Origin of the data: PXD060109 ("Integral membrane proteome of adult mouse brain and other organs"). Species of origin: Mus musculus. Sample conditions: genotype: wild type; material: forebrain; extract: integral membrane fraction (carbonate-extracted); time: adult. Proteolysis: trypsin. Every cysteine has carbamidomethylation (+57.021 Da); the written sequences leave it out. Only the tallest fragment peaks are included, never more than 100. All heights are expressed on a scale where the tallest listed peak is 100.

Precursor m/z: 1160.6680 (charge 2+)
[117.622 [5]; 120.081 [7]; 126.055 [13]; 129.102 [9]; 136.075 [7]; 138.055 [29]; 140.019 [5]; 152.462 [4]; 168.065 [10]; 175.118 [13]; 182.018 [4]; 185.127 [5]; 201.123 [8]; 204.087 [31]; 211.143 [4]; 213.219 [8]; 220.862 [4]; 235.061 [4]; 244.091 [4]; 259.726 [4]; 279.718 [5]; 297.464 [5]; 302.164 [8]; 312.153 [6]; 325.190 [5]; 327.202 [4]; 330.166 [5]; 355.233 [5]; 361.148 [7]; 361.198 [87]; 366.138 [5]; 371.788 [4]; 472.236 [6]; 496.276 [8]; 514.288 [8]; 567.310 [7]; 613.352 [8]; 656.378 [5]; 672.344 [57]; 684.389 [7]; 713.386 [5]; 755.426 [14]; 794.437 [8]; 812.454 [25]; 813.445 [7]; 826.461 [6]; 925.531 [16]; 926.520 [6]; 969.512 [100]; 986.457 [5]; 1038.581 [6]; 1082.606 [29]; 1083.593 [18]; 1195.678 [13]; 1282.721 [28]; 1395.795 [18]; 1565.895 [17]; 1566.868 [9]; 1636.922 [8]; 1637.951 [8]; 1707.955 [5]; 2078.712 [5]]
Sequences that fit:
* ALVTEVAAGLLSLLPTVPVDWR (firm)
Modifications: none
Elemental formula: C108H178N26O30
Calculated monoisotopic mass: 2319.3202 Da
Precursor mass error: +0.5 ppm
Explained intensity: 64%
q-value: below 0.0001
From protein: Wolframin (Wfs1, P56695)
Position in protein: 460-481
Measured neutral mass: 2319.321 Da
Order not fixed by the main ion series: A1-L2, V3-E5, P15-V17, P18-D20
Interpreted peaks: y(8) = 969.512, y(2) = 361.198, y(5) = 672.344, y(9) = 1082.606, y(11) = 1282.721, b(9) = 812.454, y(12) = 1395.795, y(14) = 1565.895, b(10) = 925.531, b(8) = 755.426, y(10) = 1195.678, y(1) = 175.118, b(6) = 613.352, internal-VT = 201.123, b(5)-H2O = 496.276, b(5) = 514.288, y(15) = 1636.922, b(9)-H2O = 794.437, b(7) = 684.389, internal-PVD = 312.153, internal-VTE = 330.166, internal-AGLL = 355.233, y(16) = 1707.955, b(2) = 185.127, internal-LP = 211.143